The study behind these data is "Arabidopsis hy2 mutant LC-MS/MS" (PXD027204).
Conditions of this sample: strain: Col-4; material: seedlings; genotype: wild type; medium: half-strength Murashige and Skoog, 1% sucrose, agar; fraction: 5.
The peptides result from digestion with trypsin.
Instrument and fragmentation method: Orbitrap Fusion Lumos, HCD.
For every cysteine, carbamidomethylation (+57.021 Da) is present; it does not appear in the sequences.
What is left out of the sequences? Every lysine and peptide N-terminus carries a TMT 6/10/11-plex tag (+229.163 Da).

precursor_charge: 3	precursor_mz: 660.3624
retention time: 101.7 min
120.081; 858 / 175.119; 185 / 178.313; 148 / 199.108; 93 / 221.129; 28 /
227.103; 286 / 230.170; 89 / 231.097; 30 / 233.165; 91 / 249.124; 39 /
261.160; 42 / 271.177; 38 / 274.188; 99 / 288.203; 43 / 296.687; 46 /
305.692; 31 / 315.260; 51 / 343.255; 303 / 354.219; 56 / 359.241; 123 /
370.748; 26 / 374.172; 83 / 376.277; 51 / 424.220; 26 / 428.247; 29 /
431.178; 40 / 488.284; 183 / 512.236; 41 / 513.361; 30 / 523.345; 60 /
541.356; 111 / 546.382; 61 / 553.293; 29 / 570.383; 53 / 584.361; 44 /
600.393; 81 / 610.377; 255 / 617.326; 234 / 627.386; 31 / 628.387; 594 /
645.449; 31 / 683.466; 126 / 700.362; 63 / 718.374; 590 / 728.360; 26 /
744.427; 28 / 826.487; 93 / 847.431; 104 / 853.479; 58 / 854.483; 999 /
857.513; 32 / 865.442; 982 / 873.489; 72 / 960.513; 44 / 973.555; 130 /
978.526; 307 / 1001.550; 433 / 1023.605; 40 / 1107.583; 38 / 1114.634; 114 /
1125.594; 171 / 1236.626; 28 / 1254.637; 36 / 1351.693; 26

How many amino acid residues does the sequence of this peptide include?
It contains 15 residues.

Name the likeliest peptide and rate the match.
#1 LPTSPEFLFTEEALR (secure)

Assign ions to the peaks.
175.12 y1, 288.20 y2, 359.24 y3, 488.28 y4, 617.33 y5, 718.37 y6, 865.44 y7, 978.53 y8, 1125.59 y9, 1254.64 y10, 1351.69 y11, 343.26 b1, 541.36 b3, 628.39 b4, 854.48 b6, 1001.55 b7, 1114.63 b8, 271.18 y2-17, 700.36 y6-18, 847.43 y7-18, 424.22 y7-18^2+, 960.51 y8-18, 1107.58 y9-18, 1236.63 y10-18, 523.35 b3-18, 610.38 b4-18, 315.26 a1, 513.36 a3, 600.39 a4, 826.49 a6, 973.56 a7, 199.11 internal PT, 221.13 internal FT-28, 227.10 internal PE, 231.10 internal TE, 233.17 internal FL-28, 249.12 internal FT, 261.16 internal FL, 374.17 internal PEF, 431.18 internal TEEA, 512.24 internal PTSPE, 120.08 immonium F, 230.17 intact tag